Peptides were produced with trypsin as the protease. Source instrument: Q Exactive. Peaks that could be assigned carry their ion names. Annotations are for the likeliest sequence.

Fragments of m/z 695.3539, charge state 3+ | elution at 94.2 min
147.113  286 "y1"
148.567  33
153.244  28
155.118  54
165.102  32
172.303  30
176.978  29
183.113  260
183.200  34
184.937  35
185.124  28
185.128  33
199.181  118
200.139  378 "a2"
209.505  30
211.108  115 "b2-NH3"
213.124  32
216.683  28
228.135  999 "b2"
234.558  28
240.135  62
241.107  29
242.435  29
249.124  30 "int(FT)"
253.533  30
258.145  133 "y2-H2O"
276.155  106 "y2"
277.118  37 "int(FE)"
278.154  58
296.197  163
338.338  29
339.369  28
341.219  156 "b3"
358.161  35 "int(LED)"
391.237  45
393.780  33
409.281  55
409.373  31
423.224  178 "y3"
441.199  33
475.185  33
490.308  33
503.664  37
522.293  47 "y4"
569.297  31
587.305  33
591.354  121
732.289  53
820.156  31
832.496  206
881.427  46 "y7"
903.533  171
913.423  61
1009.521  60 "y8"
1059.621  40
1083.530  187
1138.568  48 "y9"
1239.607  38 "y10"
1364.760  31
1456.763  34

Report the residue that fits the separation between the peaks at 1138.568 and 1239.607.
The residue matching the gap of 101.039 is threonine (T), residue mass 101.048.

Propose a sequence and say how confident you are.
{"INILEDFTEKEETVFEK": 0.99}